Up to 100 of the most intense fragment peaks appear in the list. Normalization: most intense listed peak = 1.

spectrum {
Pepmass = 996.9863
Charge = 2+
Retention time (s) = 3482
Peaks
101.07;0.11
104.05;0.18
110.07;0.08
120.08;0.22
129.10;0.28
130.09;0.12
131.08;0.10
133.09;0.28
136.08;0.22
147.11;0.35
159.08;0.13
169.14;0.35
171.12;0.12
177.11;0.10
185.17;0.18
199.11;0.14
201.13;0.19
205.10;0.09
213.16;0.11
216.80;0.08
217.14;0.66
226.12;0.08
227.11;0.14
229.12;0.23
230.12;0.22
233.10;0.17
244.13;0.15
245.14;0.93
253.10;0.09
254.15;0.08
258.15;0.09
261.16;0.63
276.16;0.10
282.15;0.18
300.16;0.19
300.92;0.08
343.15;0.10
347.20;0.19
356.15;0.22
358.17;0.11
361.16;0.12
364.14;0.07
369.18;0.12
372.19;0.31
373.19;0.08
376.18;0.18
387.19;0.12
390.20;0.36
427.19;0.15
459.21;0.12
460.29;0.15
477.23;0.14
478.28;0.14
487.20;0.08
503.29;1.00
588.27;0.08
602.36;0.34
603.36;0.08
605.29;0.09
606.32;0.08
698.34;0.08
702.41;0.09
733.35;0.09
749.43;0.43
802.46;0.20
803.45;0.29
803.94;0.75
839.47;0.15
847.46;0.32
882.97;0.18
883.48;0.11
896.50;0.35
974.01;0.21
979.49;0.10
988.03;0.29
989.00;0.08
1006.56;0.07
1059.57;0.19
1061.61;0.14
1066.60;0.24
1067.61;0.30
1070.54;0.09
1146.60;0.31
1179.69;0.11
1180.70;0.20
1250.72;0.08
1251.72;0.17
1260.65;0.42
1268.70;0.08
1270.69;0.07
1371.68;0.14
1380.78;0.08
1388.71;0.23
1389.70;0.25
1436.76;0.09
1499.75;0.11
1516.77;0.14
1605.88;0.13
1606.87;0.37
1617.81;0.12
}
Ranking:
1. LMMTQQNSYFFVLENK (0.90)
Molecular formula: C90H137N21O26S2
Theoretical neutral mass: 1991.9485 Da
Share of listed intensity explained: 47%
Bond coverage: 14 of 15
Precursor neutral mass: 1991.958 Da
Identified fragments:
imm(Q) 101.07
imm(M) 104.05
imm(F) 120.08
y1-H2O 129.10
y1-NH3 130.09
imm(Y) 136.08
y1 147.11
a2 217.14
y2-NH3 244.13
b2 245.14
y2 261.16
internal MTQ-H2O 343.15
internal MTQ 361.16
internal MMT 364.14
y3-H2O 372.19
b3 376.18
y3 390.20
b4-H2O 459.21
b4 477.23
y4 503.29
y5 602.36
b5 605.29
b6 733.35
y6 749.43
y7 896.50
y8 1059.57
y9 1146.60
y10 1260.65
y11-NH3 1371.68
y11 1388.71
y12-NH3 1499.75
y12 1516.77
y13 1617.81
Probably mixed in: EVASPEEALAGVHEILAEK, charge 2, m/z 996.53; its peaks: b2 229.12, y2 276.16, b3 300.16, y3 347.20, b4 387.19, y4 460.29, y6 702.41, y7 839.47, y10 1066.60, y11 1179.69, y15 1605.88

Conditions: Conditions of this sample: material: bacterial cells; medium: meat simulation medium; time: exponential growth phase. Protease: trypsin. Data were collected with HCD fragmentation on Q Exactive HF-X.